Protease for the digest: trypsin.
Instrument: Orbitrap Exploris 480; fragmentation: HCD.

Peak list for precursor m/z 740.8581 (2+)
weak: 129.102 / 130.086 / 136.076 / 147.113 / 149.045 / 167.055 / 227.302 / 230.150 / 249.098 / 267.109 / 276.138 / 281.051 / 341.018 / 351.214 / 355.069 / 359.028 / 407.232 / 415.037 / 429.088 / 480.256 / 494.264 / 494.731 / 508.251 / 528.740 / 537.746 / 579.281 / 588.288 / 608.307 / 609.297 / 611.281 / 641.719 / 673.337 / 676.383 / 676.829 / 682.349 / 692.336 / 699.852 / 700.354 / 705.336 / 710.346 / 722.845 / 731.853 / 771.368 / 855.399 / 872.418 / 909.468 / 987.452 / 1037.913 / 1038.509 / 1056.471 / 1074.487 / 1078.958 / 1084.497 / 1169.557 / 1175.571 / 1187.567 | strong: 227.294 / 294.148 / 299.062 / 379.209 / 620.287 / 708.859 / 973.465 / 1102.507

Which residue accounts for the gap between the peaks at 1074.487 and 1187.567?
Between the peaks lies a gap of 113.080, matching leucine or isoleucine (L/I), for which the residue mass is 113.084.

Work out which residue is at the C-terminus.
It is lysine (K).

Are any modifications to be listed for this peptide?
Yes: oxidation on M12.

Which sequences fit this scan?
AGIHETTYNSIM[Oxidation]K, very high

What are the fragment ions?
- 129.10: y1-H2O+
- 130.09: y1-NH3+
- 136.08: imm. Y
- 147.11: y1+
- 230.15: y2-CH4SO+
- 249.10: int(HE-H2O)
- 267.11: int(HE)
- 276.14: y2-H2O+
- 294.15: y2+
- 351.21: a4+
- 379.21: b4+
- 407.23: y3+
- 480.26: a5+
- 494.26: y4+
- 508.25: b5+
- 528.74: b10-H2O++
- 537.75: b10++
- 588.29: y10-CH4SO++
- 608.31: y5+
- 609.30: b6+
- 611.28: y10-H2O++
- 620.29: y10++
- 673.34: y12-CH4SO++
- 676.83: y11++
- 682.35: a7+
- 692.34: b7-H2O+
- 705.34: y12++
- 708.86: precursor-CH4SO++
- 710.35: b7+
- 731.85: precursor-H2O++
- 771.37: y6+
- 855.40: b8-H2O+
- 872.42: y7+
- 909.47: y8-CH4SO+
- 973.47: y8+
- 987.45: b9+
- 1038.51: y9-CH4SO+
- 1056.47: b10-H2O+
- 1074.49: b10+
- 1084.50: y9-H2O+
- 1102.51: y9+
- 1169.56: b11-H2O+
- 1175.57: y10-CH4SO+
- 1187.57: b11+